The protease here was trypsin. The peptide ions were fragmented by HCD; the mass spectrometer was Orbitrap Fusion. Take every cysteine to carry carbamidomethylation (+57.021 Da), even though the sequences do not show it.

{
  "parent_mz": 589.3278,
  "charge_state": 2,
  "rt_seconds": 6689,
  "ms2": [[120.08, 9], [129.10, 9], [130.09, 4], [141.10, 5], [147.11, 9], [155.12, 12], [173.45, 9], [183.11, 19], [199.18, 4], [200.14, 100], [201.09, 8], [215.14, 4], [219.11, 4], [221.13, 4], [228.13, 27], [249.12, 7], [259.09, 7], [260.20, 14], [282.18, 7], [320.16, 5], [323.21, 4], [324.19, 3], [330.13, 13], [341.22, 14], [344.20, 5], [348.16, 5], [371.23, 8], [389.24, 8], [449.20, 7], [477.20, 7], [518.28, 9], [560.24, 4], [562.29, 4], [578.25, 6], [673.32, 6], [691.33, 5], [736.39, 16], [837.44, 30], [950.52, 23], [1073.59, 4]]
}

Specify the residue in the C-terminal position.
Lysine [K].

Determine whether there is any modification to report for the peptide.
No, there is none to report.

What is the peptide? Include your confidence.
NLLTFAEELK
Reliability: 99%

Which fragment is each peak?
120.08 [Imm-F], 129.10 [y1-H2O], 130.09 [y1-NH3], 147.11 [y1], 200.14 [a2], 201.09 [internal-AE], 215.14 [internal-LT], 219.11 [internal-FA], 221.13 [internal-TF-CO], 228.13 [b2], 249.12 [internal-TF], 259.09 [internal-EE], 260.20 [y2], 320.16 [internal-TFA], 323.21 [b3-H2O], 324.19 [b3-NH3], 330.13 [internal-AEE], 341.22 [b3], 348.16 [internal-FAE], 371.23 [y3-H2O], 389.24 [y3], 449.20 [internal-TFAE], 477.20 [internal-FAEE], 518.28 [y4], 736.39 [y6], 837.44 [y7], 950.52 [y8]

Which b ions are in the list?
b2 and b3.

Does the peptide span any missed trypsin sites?
Zero.

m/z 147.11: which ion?
The peak at m/z 147.11 is y1: the last residue (K), charge 1+.